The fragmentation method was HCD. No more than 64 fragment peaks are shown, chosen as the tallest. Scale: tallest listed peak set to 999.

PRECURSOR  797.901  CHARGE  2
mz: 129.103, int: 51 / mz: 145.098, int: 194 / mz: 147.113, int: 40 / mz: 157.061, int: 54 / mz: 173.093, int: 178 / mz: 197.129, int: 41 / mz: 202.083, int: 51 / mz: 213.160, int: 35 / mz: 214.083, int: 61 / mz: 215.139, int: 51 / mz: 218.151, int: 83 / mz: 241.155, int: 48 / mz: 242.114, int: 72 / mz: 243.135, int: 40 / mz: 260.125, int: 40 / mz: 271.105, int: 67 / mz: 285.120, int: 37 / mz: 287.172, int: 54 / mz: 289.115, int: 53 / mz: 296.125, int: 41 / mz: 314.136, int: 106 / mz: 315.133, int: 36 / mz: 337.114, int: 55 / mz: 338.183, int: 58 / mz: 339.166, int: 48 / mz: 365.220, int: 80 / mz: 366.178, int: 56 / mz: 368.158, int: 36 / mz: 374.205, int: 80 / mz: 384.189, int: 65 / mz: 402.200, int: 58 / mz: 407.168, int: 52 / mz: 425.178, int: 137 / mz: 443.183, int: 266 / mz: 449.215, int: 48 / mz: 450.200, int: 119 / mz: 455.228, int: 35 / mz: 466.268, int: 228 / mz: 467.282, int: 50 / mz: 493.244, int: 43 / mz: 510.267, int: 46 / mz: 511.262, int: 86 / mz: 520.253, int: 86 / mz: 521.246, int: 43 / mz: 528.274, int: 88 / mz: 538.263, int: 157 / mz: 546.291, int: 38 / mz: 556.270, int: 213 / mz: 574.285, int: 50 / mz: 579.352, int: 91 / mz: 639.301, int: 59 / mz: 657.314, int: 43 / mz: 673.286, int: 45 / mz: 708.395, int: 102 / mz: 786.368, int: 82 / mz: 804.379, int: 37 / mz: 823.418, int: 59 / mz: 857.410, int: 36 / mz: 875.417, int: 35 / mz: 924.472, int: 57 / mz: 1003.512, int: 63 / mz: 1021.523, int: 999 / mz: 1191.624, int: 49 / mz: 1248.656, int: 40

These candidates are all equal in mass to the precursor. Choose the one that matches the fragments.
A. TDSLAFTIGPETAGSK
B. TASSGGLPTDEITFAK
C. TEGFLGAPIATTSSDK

Option B. Matching the b and y ions to the spectrum gives 2 for A, 15 for B and 1 for C.

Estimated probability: 99%
Annotation: 147.113 y1+, 218.151 y2+, 365.220 y3+, 466.268 y4+, 579.352 y5+, 708.395 y6+, 823.418 y7+, 924.472 y8+, 1021.523 y9+, 511.262 y9++, 1191.624 y11+, 1248.656 y12+, 173.093 b2+, 260.125 b3+, 574.285 b7+, 129.103 y1-H2O+, 1003.512 y9-H2O+, 242.114 b3-H2O+, 556.270 b7-H2O+, 145.098 a2+, 546.291 a7+, 197.129 internal IT-H2O, 202.083 internal SGG, 215.139 internal IT, 243.135 internal EI, 289.115 internal SSGG, 296.125 internal PTD-H2O, 314.136 internal PTD, 657.314 internal PTDEIT